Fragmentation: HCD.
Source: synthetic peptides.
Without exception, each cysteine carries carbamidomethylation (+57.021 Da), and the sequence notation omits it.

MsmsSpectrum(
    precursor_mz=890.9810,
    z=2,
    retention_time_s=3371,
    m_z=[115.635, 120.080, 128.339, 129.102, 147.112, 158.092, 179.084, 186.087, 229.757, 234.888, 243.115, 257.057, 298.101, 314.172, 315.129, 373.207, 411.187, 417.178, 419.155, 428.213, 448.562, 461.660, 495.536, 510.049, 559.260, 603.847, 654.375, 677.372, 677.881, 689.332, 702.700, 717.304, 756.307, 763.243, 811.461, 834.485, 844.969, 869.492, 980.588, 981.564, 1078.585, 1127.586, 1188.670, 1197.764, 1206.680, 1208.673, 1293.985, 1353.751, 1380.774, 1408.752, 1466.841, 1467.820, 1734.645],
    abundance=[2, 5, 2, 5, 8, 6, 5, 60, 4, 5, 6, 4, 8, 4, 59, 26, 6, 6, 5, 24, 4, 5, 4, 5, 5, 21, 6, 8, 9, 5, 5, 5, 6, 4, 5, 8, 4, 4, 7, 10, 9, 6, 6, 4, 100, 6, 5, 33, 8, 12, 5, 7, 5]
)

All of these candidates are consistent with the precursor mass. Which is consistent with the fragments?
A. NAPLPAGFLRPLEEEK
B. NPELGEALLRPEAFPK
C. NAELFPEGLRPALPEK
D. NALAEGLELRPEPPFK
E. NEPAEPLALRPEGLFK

The answer is C. Matched b and y ions: 2 for A, 1 for B, 14 for C, 2 for D and 1 for E.

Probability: 0.99
Assigned peaks:
120.080 → imm(F)
129.102 → y_1-H2O+
147.112 → y_1+
158.092 → a_2+
186.087 → b_2+
298.101 → b_3-NH3+
314.172 → internal AEL
315.129 → b_3+
373.207 → y_3+
411.187 → b_4-NH3+
428.213 → b_4+
603.847 → y_11++
654.375 → y_6+
677.372 → y_12++
980.588 → y_9+
1127.586 → b_10+
1188.670 → y_11-H2O+
1206.680 → y_11+
1353.751 → y_12+
1408.752 → b_13+
1466.841 → y_13+